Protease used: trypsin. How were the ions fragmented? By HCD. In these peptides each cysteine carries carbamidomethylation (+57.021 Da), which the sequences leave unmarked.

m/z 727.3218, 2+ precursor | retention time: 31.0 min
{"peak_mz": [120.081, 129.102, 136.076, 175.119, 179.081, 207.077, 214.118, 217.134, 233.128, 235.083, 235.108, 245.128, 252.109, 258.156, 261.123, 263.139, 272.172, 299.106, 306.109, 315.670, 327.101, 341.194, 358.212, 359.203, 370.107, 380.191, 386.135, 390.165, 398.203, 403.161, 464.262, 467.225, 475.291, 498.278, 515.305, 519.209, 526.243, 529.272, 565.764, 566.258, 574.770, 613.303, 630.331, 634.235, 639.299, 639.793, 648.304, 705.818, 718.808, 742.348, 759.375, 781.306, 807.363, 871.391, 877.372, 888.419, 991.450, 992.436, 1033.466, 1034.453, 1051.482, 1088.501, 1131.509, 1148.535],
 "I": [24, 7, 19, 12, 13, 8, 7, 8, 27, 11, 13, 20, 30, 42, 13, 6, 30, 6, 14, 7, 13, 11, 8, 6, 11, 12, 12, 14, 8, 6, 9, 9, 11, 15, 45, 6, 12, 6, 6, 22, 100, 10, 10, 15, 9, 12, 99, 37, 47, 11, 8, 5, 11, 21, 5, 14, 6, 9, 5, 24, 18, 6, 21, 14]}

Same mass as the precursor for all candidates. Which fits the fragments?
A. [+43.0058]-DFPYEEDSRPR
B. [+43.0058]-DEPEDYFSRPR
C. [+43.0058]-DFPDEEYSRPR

Answer A: [+43.0058]-DFPYEEDSRPR.

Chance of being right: 99%
Matched peaks:
- y(9)²⁺, 574.770
- y(10)²⁺, 648.304
- precursor-NH3²⁺, 718.808
- y(4), 515.305
- y(2), 272.172
- internal PY-CO, 233.128
- y(8)-NH3, 1034.453
- immonium F, 120.081
- y(9)-NH3²⁺, 566.258
- y(9)-NH3, 1131.509
- y(7)-NH3, 871.391
- internal FP, 245.128
- immonium Y, 136.076
- y(8), 1051.482
- internal PYEED, 634.235
- y(4)-NH3, 498.278
- y(7), 888.419
- b(2), 306.109
- internal PYE, 390.165
- y(9), 1148.535
- internal PY, 261.123
- y(10)-NH3²⁺, 639.793
- y(6)²⁺, 380.191
- y(8)²⁺, 526.243
- y(1), 175.119
- internal SRP, 341.194
- y(6)-NH3, 742.348
- y(5), 630.331
- y(5)-NH3, 613.303
- y(10)-H2O²⁺, 639.299
- y(6), 759.375
- internal FP-CO, 217.134
- y(5)²⁺, 315.670
- y(9)-H2O²⁺, 565.764
- b(3), 403.161
- internal PYEE, 519.209
- y(8)-H2O, 1033.466